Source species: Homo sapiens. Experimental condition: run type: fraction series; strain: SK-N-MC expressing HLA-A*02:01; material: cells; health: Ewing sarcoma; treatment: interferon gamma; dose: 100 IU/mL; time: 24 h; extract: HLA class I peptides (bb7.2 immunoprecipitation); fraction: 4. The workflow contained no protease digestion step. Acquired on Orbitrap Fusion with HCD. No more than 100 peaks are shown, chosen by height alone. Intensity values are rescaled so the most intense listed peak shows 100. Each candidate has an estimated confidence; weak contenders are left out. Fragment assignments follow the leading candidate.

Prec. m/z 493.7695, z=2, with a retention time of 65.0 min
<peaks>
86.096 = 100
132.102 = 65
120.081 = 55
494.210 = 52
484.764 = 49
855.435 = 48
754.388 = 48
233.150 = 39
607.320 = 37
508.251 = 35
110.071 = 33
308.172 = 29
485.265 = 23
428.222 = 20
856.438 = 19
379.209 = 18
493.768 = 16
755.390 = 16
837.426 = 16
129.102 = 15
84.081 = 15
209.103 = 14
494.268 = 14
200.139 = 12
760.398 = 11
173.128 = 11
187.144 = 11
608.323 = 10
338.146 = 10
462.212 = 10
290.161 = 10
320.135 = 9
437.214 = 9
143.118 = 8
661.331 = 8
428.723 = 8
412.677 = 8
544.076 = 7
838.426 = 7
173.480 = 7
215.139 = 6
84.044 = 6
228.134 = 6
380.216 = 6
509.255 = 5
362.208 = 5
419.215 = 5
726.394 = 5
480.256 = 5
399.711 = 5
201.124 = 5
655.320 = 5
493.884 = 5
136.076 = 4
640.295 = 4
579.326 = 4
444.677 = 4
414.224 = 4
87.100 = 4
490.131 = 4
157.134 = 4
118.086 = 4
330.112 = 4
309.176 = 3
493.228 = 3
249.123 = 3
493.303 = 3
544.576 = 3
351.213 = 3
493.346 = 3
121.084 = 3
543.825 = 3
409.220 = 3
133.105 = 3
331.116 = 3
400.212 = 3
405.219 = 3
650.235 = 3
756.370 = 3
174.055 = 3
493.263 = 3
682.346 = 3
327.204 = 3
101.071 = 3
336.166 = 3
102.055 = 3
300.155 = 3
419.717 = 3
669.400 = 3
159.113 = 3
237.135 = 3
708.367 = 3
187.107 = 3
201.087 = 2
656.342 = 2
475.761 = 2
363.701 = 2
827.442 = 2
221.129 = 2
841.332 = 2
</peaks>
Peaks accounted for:
132.102	y1 +I
233.150	y2 +T
308.172	b3 +AVH
379.209	b4 +A
508.251	b5 +E
607.320	b6 +V
754.388	b7 +F
855.435	b8 +T
428.222	b8^2
215.139	y2-H2O
362.208	y3-H2O
399.711	y7-H2O^2
290.161	b3-H2O
837.426	b8-H2O
419.215	b8-H2O^2
143.118	a2
351.213	a4
480.256	a5
579.326	a6
726.394	a7
827.442	a8
484.764	p-H2O^2
493.768	p^2
201.087	internal-AE
209.103	internal-HA
221.129	internal-FT-CO
237.135	internal-VH
249.123	internal-FT
300.155	internal-AEV
320.135	internal-HAE-H2O
338.146	internal-HAE
437.214	internal-VHAE
84.044	immonium E-H2O
86.096	immonium L/I
102.055	immonium E
110.071	immonium H
120.081	immonium F
87.100	immonium L/I iso1
121.084	immonium F iso1
133.105	y1 iso1
309.176	b3 iso1
380.216	b4 iso1
400.212	y7-H2O^2 iso1
419.717	b8-H2O^2 iso1
428.723	b8^2 iso1
485.265	p-H2O^2 iso1
494.268	p^2 iso1
509.255	b5 iso1
608.323	b6 iso1
755.390	b7 iso1
838.426	b8-H2O iso1
856.438	b8 iso1
Top hit: AVHAEVFTI (confident, 99%)
Modifications: none
Molecular formula: C46H71N11O13
Share of listed intensity explained: 75%
Backbone bonds with an ion: 6 of 8
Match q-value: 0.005
Taxon: Homo sapiens
Measured neutral mass: 985.524 Da